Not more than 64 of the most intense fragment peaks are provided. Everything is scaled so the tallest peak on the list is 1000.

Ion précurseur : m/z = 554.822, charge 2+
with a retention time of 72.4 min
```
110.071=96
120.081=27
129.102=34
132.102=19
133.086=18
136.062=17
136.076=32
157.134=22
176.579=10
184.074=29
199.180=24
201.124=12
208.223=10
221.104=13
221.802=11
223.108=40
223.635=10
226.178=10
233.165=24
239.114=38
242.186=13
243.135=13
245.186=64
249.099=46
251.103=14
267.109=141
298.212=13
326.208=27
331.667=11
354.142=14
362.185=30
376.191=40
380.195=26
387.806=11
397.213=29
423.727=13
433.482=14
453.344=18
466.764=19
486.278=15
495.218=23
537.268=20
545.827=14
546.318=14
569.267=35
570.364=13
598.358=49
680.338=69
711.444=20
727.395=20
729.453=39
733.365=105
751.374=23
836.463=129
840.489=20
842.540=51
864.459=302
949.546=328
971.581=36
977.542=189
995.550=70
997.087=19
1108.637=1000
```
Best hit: HEIDGKALLL, 0.99
PTMs: none
Molecular formula: C50H85N13O15
Calculated mass: 1107.6288 Da
Explained intensity: 78%
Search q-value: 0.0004
Observed mass: 1107.629 Da
Assignments:
precursor	1108.637
a9	949.546
b8	864.459
b9	977.542
b2	267.109
a8	836.463
b7-H2O	733.365
Imm-H	110.071
b6	680.338
y2	245.186
y8	842.540
b2-H2O	249.099
b7^2	376.191
y7	729.453
a2	239.114
y9	971.581
b3-H2O	362.185
b3	380.195
b7	751.374
b4	495.218
y7-H2O	711.444
y1	132.102
b8-H2O^2	423.727
int. ALL	298.212
b6-H2O^2	331.667

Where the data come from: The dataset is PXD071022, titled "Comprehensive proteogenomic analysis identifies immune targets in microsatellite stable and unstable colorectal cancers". Sample organism: Homo sapiens. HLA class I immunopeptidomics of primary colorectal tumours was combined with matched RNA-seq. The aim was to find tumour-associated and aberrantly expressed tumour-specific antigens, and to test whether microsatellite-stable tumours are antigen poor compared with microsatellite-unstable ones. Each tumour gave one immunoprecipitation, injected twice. Protease: none. Mass spectrometer: Orbitrap Ascend.